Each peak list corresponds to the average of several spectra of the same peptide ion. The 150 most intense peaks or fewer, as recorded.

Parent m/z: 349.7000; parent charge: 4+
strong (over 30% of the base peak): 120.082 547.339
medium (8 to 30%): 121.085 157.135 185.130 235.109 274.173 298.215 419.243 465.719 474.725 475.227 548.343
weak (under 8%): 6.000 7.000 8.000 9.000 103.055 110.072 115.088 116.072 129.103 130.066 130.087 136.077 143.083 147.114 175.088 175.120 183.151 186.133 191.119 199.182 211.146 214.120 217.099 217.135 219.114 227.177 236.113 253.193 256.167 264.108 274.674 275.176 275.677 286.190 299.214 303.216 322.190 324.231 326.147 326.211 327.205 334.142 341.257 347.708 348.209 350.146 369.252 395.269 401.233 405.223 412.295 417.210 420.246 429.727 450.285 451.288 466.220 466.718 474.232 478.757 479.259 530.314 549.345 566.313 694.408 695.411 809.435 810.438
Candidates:
* ALLAAFDFPFRK, probability 99%
Modified residues: none
Elemental formula: C69H102N16O15
Bonds covered: 10 of 11
Residues the ladder does not order: A1-L2
Matched peaks: imm. F 120.082, y4 547.339, b2 185.130, y4 2+ 274.173, b3 298.215, a2 157.135, y4 iso1 548.343, imm. F iso1 121.085, y5 2+ 347.708, y3 450.285, y5 694.408, b4 369.252, LAA internal 256.167, y4 2+ iso1 274.674, y6 809.435, AF-CO internal 191.119, b3 iso1 299.214, y5 2+ iso1 348.209, y5 iso1 695.411, y7 2+ 478.757, AA-CO internal 115.088, y6 2+ 405.223, y1-H2O 129.103, y3-NH3 2+ 217.135, y4 2+ iso2 275.176, y6 iso1 810.438, LL-CO internal 199.182, a4 341.257, y4-NH3 530.314, AA internal 143.083, y4 iso2 549.345, PFR internal 401.233, AFD internal 334.142, b2 iso1 186.133, LL internal 227.177, y3 iso1 451.288, y7 2+ iso1 479.259, AF internal 219.114, y1 147.114, y2 303.216, y2-NH3 286.190, y1-NH3 130.087

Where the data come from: Sample source (organism): Escherichia coli. Fragmentation | HCD.